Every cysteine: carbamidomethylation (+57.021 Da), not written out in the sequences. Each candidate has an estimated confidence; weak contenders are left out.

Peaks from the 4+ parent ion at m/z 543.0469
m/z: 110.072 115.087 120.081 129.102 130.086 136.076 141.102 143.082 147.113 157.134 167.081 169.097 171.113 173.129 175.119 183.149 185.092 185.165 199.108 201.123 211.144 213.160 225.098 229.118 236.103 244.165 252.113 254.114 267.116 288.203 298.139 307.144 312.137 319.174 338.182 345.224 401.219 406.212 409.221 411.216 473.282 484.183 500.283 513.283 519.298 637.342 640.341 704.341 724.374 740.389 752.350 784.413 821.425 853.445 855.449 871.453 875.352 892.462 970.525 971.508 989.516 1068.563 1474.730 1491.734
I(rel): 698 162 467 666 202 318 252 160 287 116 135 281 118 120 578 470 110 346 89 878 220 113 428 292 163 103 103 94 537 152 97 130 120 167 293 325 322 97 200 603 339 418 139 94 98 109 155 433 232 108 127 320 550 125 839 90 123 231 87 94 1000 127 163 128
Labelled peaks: 175.119: y1 +R, 401.219: y3 +PE, 500.283: y4 +V, 637.342: y5 +H, 319.174: y5++, 724.374: y6 +S, 821.425: y7 +P, 411.216: y7++, 892.462: y8 +A, 989.516: y9 +P, 871.453: b8, 970.525: b9 +V, 971.508: y9-H2O, 853.445: b8-H2O, 298.139: PAE internal, 110.072: immonium H
Potential peptides:
#1 KESKPAETVPLPAPSHVPER (firm)
Modified residues: none; Molecular formula: C96H157N27O30; Theoretical neutral mass: 2168.1590 Da; Error: -0.2 ppm; Explained intensity: 30%; Backbone bonds with an ion: 10 of 19; Observed mass: 2168.158 Da; Order taken from the database: K1-T8, P10-L11, P18-E19

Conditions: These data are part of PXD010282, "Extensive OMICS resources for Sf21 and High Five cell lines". Organisms in this study: Spodoptera frugiperda and Trichoplusia ni. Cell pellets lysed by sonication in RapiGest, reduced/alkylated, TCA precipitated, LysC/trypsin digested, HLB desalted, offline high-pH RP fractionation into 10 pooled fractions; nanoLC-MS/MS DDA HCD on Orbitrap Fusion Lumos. Recorded for this sample: strain: Sf21; material: cells; extract: tryptic peptides, high pH reversed-phase prefractionated; method: MaxQuant Andromeda peak list, HCD FTMS. Digestion protease: trypsin. Fragments with a clear isotope pattern were recalculated as singly charged ions.